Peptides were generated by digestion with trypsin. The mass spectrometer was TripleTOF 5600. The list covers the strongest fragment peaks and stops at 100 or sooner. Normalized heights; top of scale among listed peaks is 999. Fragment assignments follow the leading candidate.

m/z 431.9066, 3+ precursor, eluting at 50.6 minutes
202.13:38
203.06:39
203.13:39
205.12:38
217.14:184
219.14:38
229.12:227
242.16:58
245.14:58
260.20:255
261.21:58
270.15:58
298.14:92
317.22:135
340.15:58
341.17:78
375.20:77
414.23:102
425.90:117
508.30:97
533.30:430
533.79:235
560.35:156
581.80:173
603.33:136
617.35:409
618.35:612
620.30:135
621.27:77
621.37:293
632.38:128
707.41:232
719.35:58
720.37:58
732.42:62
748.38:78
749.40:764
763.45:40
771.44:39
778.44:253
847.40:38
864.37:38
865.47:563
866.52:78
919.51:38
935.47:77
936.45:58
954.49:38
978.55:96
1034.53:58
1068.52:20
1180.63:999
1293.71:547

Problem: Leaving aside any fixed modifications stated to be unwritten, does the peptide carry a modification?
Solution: No modification to report.

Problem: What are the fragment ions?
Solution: [(317.22, "y3+ +AVK"), (560.35, "y5+ +KD"), (707.41, "y6+ +F"), (778.44, "y7+ +A"), (865.47, "y8+ +S"), (978.55, "y9+ +L"), (533.30, "y10++ +S"), (1180.63, "y11+ +D"), (229.12, "b2+ +ID"), (414.23, "y4-H2O+"), (581.80, "y11-H2O++"), (298.14, "b3-H2O+"), (425.90, "p-H2O+++"), (1293.71, "p+")]

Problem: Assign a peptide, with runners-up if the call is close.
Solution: IDSLSAFKDAVK
Match confidence: 0.99

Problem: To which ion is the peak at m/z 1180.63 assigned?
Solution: mz=1180.63; ion=y11+; description=the last 11 residues (DSLSAFKDAVK), charge 1+

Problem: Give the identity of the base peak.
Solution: What appears at m/z 1180.63 is y11+, namely the last 11 residues (DSLSAFKDAVK), charge 1+.